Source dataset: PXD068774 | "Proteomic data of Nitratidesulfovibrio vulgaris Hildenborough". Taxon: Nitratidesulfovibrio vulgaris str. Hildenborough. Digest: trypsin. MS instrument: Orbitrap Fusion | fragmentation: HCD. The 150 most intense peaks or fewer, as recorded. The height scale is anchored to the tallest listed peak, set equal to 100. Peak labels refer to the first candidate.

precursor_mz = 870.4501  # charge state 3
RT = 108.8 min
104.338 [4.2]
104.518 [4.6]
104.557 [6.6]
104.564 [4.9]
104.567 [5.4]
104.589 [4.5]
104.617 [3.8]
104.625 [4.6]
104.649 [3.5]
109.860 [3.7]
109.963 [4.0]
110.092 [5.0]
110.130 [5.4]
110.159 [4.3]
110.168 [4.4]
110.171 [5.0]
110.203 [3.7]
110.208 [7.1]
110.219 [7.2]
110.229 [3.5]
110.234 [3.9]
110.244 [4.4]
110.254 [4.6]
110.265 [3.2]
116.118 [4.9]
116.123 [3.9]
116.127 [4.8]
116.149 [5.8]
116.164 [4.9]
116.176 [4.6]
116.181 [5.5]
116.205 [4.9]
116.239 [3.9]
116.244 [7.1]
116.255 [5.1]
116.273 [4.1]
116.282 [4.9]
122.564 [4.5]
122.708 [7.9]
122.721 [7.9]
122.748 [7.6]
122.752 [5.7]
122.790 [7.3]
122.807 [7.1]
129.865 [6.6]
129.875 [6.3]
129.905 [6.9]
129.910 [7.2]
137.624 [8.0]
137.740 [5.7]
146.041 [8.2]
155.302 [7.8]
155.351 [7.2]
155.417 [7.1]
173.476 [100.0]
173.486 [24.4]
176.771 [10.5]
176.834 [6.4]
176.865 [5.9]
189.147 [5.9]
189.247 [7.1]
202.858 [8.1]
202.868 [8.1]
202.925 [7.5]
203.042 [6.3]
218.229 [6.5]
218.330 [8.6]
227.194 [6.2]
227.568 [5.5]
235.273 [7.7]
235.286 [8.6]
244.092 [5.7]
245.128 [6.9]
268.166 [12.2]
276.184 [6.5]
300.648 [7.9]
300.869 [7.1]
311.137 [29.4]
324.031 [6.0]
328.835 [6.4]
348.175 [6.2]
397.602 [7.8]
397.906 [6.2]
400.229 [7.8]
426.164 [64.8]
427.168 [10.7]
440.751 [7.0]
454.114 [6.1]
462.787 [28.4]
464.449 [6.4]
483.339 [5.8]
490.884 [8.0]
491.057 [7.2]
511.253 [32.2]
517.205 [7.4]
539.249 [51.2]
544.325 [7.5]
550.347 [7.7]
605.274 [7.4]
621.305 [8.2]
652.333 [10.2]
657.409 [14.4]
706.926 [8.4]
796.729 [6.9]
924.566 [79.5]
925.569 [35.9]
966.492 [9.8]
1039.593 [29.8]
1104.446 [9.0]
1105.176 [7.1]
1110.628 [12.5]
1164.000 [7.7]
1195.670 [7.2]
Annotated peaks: 544.325 [y4], 657.409 [y5], 924.566 [y8], 462.787 [y8++], 1039.593 [y9], 1110.628 [y10], 311.137 [b3], 426.164 [b4], 539.249 [b5], 652.333 [b6], 966.492 [b9], 511.253 [a5], 268.166 [PAV internal], 427.168 [b4 isotope], 925.569 [y8 isotope]
Hits:
  [Gln->pyro-Glu]-QAQDILSQVYQGNAADPAVLQQLR, high, 90%
Chemical formula: C113H181N33O38
Monoisotopic mass: 2608.3245 Da
Explained intensity: 37%
Backbone bonds with an ion: 10 of 23
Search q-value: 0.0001
Taxon: Nitratidesulfovibrio vulgaris
Measured neutral mass: 2608.328 Da
Residues whose order the peaks leave open: Q1-Q3, S7-V9, Y10-A14, P17-V19, Q21-R24